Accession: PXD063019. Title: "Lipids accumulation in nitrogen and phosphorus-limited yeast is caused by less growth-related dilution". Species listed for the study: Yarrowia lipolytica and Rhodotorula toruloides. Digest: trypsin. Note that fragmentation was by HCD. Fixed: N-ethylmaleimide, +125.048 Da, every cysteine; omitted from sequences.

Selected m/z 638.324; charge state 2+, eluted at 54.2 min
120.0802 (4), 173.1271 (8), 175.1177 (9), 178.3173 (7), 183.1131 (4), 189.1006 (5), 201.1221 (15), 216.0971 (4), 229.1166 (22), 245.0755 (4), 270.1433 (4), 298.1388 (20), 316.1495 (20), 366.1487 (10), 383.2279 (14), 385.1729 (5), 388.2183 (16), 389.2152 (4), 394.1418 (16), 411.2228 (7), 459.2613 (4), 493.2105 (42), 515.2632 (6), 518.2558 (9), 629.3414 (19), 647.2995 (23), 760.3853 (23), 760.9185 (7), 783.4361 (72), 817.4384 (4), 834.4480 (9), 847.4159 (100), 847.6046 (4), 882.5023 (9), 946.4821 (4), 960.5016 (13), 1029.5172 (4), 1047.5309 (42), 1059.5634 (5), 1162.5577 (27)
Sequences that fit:
* IDSISLEEVDR | high
Modifications: none
Calculated mass: 1274.6354 Da
Explained intensity: 58%
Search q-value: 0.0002
Neutral mass: 1274.633 Da
Fragment annotation:
120.0802 4 n/a
173.1271 8 n/a
175.1177 9 y1
178.3173 7 n/a
183.1131 4 n/a
189.1006 5 n/a
201.1221 15 a2
216.0971 4 n/a
229.1166 22 b2
245.0755 4 n/a
270.1433 4 n/a
298.1388 20 b3-H2O
316.1495 20 b3
366.1487 10 n/a
383.2279 14 n/a
385.1729 5 n/a
388.2183 16 n/a
389.2152 4 y3
394.1418 16 n/a
411.2228 7 b4-H2O
459.2613 4 n/a
493.2105 42 n/a
515.2632 6 y9-H2O++
518.2558 9 y4
629.3414 19 b6
647.2995 23 y5
760.3853 23 y6
760.9185 7 n/a
783.4361 72 n/a
817.4384 4 n/a
834.4480 9 n/a
847.4159 100 y7
847.6046 4 n/a
882.5023 9 n/a
946.4821 4 n/a
960.5016 13 y8
1029.5172 4 y9-H2O
1047.5309 42 y9
1059.5634 5 n/a
1162.5577 27 y10